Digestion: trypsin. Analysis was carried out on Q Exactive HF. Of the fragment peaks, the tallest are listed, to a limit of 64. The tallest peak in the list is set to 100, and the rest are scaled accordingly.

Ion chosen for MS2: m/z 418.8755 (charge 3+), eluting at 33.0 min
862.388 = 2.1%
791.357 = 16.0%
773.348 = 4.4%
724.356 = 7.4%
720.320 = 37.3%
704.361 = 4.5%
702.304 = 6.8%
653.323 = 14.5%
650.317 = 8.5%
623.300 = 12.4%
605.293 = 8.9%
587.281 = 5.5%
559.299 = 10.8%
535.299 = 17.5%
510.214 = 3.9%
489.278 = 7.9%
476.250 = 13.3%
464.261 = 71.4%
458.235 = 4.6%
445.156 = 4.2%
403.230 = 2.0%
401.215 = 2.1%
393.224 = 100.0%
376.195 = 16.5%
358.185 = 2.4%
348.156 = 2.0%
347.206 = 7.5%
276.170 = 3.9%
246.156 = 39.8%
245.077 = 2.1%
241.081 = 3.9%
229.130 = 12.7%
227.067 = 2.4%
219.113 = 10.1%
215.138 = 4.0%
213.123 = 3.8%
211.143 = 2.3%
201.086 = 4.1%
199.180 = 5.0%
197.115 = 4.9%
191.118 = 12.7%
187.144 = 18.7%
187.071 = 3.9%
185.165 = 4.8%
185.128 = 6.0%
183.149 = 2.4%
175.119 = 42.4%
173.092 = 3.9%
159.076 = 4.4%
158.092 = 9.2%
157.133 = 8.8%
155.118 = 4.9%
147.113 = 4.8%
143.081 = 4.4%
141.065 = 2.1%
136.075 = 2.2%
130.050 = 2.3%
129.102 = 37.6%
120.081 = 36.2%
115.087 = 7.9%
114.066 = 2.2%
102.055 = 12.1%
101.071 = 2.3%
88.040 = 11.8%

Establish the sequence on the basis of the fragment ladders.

The precursor at m/z 418.8755 with charge 3+ has a neutral mass of 1253.605 Da.

In the y series, reading runs from the C-terminus and begins at water plus a proton (19.018):
y1 175.119: +156.101 = R
y2 246.156: +71.037 = A
y3 393.224: +147.068 = F
y4 464.261: +71.037 = A
y5 535.299: +71.038 = A
How far from the last y ion to MH+? 719.31 = an unresolved gap

In the b series, reading runs from the N-terminus and begins at a proton (1.007):
b2 276.170: +275.163 = a mass that would fit F + K
b3 347.206: +71.036 = A
b4 476.250: +129.044 = E
b5 605.293: +129.043 = E
b6 720.320: +115.027 = D
b7 791.357: +71.037 = A
b8 862.388: +71.031 = A
Step from the final b ion to the whole peptide (MH+ - H2O): 374.21 = an unresolved gap

So far the sequence reads [275.163]AEEDAAFAR, with masses in place of the unread parts.

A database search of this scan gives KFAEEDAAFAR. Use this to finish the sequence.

Gap 275.163 -> KF (275.163)
Calculated mass 1253.604 Da; observed 1253.605 Da.

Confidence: confident
Ions assigned:
- 88.040: immonium D
- 102.055: immonium E
- 115.087: internal AA-CO
- 120.081: immonium F
- 143.081: internal AA
- 158.092: y1-NH3
- 159.076: internal DA-CO
- 173.092: internal AE-CO
- 175.119: y1
- 187.071: internal DA
- 191.118: internal FA-CO
- 197.115: y3++
- 201.086: internal AE
- 219.113: internal FA
- 227.067: internal ED-H2O
- 229.130: y2-NH3
- 245.077: internal ED
- 246.156: y2
- 276.170: b2
- 347.206: b3
- 348.156: internal FAE
- 376.195: y3-NH3
- 393.224: y3
- 445.156: internal AEED
- 458.235: b4-H2O
- 464.261: y4
- 476.250: b4
- 535.299: y5
- 587.281: b5-H2O
- 605.293: b5
- 702.304: b6-H2O
- 720.320: b6
- 773.348: b7-H2O
- 791.357: b7
- 862.388: b8